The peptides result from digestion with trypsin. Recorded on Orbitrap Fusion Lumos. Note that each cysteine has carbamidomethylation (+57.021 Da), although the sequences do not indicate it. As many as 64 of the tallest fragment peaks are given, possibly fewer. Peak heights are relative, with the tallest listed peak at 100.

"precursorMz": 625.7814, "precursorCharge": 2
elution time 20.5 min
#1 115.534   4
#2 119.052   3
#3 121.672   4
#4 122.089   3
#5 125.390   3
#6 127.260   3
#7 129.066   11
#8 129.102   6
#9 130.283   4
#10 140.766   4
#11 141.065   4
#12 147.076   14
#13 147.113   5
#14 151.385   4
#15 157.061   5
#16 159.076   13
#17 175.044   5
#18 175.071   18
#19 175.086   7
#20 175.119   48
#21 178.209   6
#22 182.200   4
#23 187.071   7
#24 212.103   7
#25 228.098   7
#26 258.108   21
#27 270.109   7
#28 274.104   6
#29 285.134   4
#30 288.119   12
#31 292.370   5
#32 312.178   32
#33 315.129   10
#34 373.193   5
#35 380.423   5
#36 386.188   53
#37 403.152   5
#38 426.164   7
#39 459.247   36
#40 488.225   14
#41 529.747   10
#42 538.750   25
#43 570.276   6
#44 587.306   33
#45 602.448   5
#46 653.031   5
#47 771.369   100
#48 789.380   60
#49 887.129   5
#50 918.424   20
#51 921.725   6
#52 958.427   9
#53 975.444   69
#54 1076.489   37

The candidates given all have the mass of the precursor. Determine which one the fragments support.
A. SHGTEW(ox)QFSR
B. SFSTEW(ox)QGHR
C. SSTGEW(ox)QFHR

Best fit: C
b and y ions matched in the spectrum: 1 for A, 2 for B and 11 for C.

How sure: strong
Annotation: 141.065 -> int TG-18, 147.076 -> a2, 157.061 -> b2-18, 159.076 -> int TG, 175.071 -> b2, 175.119 -> y1, 187.071 -> int GE, 258.108 -> b3-18, 270.109 -> int TGE-18, 285.134 -> int FH, 288.119 -> int TGE, 312.178 -> y2, 315.129 -> b4-18, 459.247 -> y3, 488.225 -> y7(2+), 529.747 -> y8-18(2+), 538.750 -> y8(2+), 570.276 -> y4-17, 587.306 -> y4, 789.380 -> y5, 918.424 -> y6, 958.427 -> y7-17, 975.444 -> y7, 1076.489 -> y8